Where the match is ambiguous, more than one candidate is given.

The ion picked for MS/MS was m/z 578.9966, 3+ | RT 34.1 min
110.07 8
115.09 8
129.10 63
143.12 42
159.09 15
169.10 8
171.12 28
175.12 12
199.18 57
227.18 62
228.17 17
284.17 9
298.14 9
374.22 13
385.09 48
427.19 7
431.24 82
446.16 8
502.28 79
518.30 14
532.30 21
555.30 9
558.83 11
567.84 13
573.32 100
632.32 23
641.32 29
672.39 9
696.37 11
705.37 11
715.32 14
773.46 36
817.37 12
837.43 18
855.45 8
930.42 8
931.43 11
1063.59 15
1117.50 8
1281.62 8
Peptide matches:
1. ILVKPAEEGS[Dehydrated]GVAAGGAAR, uncertain, 60%
2. ILVKPAEE[Dehydrated]GSGVAAGGAAR, outside chance, 10%
3. ILVKPAE[Dehydrated]EGSGVAAGGAAR, outside chance, 10%
Protein: Small ribosomal subunit protein uS5 (rpsE, A0AB35FZU4) | Location: 96-114 | Observed mass: 1733.968 Da
Ion assignments (first sequence):
143.12	internal-VA-CO
169.10	internal-PA
171.12	internal-VA
175.12	y1
199.18	a2
227.18	b2
228.17	internal-VK
298.14	internal-PAE
374.22	y4
427.19	internal-PAEE
431.24	y5
502.28	y6
532.30	b11++
573.32	y7
632.32	y15-H2O++
641.32	y15++
672.39	y8
696.37	y16-H2O++
705.37	y16++
855.45	y11
1063.59	b11
1281.62	y15

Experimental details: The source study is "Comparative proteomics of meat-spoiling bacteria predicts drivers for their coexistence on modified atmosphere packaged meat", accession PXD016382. Sample conditions: material: bacterial cells; medium: meat simulation medium; time: exponential growth phase. Digest: trypsin. Setup: Q Exactive HF-X, HCD.